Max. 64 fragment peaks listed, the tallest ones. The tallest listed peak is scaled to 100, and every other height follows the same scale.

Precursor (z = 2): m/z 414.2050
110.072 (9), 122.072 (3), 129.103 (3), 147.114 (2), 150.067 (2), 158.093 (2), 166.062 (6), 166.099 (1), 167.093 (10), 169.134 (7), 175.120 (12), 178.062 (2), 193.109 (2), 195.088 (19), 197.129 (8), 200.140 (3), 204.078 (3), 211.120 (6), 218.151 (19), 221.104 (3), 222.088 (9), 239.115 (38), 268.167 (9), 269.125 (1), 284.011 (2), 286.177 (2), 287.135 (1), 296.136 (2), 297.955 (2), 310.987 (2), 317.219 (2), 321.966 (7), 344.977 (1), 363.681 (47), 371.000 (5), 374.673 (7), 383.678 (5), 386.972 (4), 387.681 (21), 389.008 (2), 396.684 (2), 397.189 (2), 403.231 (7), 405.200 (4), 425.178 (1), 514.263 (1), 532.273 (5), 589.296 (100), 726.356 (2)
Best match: THGEVER, probability 0.99
Elemental formula: C33H54N12O13
Theoretical neutral mass: 826.3933 Da
Precursor error: +2.6 ppm
Protein: Transitional endoplasmic reticulum ATPase (VCP, P55072)
Location: 316-322
Residues whose order the peaks leave open: V5-E6
Peak identities:
imm H 110.07
y1-NH3 158.09
internal-HG-CO 167.09
y1 175.12
internal-HG 195.09
a2 211.12
b2-H2O 221.10
b2 239.12
y2-NH3 287.14
b3 296.14
y6^2 363.68
y3 403.23
p-H2O^2 405.20
b4 425.18
y4-H2O 514.26
y4 532.27
y5 589.30
y6 726.36

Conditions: Organism of origin: Homo sapiens. enzyme=trypsin. How were the ions fragmented? By HCD.